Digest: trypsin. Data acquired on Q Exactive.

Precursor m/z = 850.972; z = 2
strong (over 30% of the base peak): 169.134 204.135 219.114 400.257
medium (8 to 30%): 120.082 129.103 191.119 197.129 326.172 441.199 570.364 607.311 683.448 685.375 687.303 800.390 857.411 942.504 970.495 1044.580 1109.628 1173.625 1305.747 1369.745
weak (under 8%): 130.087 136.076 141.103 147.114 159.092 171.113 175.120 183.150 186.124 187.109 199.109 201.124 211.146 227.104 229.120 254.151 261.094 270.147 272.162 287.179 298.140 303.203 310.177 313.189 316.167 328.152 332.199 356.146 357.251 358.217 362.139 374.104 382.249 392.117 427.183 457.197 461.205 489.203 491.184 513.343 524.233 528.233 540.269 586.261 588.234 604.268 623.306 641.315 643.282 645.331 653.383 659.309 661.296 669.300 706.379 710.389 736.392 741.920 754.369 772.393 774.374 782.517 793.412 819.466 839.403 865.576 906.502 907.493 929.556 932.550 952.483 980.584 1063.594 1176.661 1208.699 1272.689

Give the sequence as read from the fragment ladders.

The precursor sits at m/z 850.972 with charge 2+, so the neutral mass is 1699.929 Da.

y ions in order from the C-terminus, measured from water plus a proton (19.018):
y1 147.114: +128.096 = K
y2 204.135: +57.021 = G
y3 303.203: +99.068 = V
y4 400.257: +97.054 = P
y5 513.343: +113.086 = L/I
y6 570.364: +57.021 = G
y7 683.448: +113.084 = L/I
y8 782.517: +99.069 = V
y9 929.556: +147.039 = M(+15.99)
y10 1044.580: +115.024 = D
y11 1173.625: +129.045 = E
y12 1272.689: +99.064 = V
y13 1369.745: +97.056 = P
The last y ion falls 331.19 short of MH+, which corresponds to a gap of unknown composition

From the N-terminus, the b series, with one proton (1.007) as its origin:
b2 219.114: +218.107 = tentatively A + F, order unknown
b3 332.199: +113.085 = L/I
b? 772.393: +440.194 = a gap of unknown composition

Reading, N- to C-terminus: <218.107>LPVEDM[+15.9949]VLGLPVGK (unresolved stretches are given as masses). I and L are not distinguished.

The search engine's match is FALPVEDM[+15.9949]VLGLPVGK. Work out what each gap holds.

FA weighs 218.106, for the gap of 218.107.
Its calculated mass is 1699.922 Da, and the precursor gives 1699.929.

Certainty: secure, 99%
Marked peaks:
mz,ion
147.11,y1 +K
204.14,y2 +G
303.20,y3 +V
400.26,y4 +P
513.34,y5 +L
570.36,y6 +G
683.45,y7 +L
782.52,y8 +V
929.56,y9 +M[+15.9949]
1044.58,y10 +D
1173.63,y11 +E
1272.69,y12 +V
1369.75,y13 +P
685.38,y13++
741.92,y14++ +L
219.11,b2 +FA
332.20,b3 +L
772.39,b7
129.10,y1-H2O
130.09,y1-NH3
186.12,y2-H2O
187.11,y2-NH3
382.25,y4-H2O
980.58,y10-CH4SO
1109.63,y11-CH4SO
1208.70,y12-CH4SO
1305.75,y13-CH4SO
191.12,a2
169.13,internal-PV-CO
171.11,internal-LG
183.15,internal-LP-CO
197.13,internal-PV
201.12,internal-VE-CO
211.15,internal-LP
229.12,internal-VE
254.15,internal-PVG
326.17,internal-PVE
362.14,internal-DM[+15.9949]V
374.10,internal-EDM[+15.9949]-H2O
392.12,internal-EDM[+15.9949]
441.20,internal-PVED
491.18,internal-VEDM[+15.9949]
588.23,internal-PVEDM[+15.9949]
687.30,internal-PVEDM[+15.9949]V
120.08,immonium F